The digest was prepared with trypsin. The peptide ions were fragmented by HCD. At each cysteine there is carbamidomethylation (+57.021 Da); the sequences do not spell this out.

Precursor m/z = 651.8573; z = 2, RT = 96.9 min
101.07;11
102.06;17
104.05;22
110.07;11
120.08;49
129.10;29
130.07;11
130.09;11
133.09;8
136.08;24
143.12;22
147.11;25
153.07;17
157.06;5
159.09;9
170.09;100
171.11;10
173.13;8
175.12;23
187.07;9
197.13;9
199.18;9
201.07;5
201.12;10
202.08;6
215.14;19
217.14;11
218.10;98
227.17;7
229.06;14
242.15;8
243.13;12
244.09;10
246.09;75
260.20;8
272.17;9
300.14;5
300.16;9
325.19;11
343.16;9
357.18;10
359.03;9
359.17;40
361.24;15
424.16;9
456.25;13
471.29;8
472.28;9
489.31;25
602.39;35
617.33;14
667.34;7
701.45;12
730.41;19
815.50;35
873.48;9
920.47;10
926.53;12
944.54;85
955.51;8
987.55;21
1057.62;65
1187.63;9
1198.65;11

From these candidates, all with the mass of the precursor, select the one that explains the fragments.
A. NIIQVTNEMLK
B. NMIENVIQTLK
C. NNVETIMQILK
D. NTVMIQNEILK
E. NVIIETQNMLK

Option B. b and y ions that find a matching peak: 2 for A, 11 for B, 2 for C, 2 for D and 2 for E.

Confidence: 99%
Peak assignments: 218.10 [a2], 944.54 [y8], 246.09 [b2], 1057.62 [y9], 359.17 [b3], 602.39 [y5], 815.50 [y7], 129.10 [y1-H2O], 147.11 [y1], 489.31 [y4], 104.05 [imm(M)], 215.14 [int TL], 102.06 [imm(E)], 361.24 [y3], 229.06 [b2-NH3], 456.25 [int IENV], 243.13 [int IE], 926.53 [y8-H2O], 701.45 [y6], 130.09 [y1-NH3], 101.07 [imm(Q)], 244.09 [int EN], 357.18 [int IEN], 197.13 [int TL-H2O], 343.16 [int ENV], 472.28 [y4-NH3], 242.15 [int IQ], 471.29 [y4-H2O], 260.20 [y2]